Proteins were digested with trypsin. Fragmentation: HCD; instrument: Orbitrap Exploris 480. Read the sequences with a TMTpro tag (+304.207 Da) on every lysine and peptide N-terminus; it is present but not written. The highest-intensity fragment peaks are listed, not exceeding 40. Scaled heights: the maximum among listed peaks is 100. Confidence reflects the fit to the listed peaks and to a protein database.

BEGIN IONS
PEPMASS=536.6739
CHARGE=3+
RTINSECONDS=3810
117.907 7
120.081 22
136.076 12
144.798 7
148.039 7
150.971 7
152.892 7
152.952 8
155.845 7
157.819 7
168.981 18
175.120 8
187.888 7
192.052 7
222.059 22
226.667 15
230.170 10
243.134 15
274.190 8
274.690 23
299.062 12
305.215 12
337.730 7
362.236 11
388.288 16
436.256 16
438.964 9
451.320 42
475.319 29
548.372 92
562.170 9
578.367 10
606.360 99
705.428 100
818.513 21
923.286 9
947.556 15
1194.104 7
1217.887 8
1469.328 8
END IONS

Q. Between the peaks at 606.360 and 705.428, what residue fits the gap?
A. Subtraction gives 99.068, which matches the residue mass of valine (V) (99.068).

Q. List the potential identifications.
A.
1) GLMVLELPK, 0.99

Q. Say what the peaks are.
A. 451.32 y1; 548.37 y2; 274.69 y2^2+; 362.24 b1; 475.32 b2; 606.36 b3; 705.43 b4; 818.51 b5; 947.56 b6; 578.37 a3; 243.13 internal-LE; 305.22 intact tag

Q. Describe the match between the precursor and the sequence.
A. Referenced to the computed m/z of 536.6732, the error is +1.3 ppm.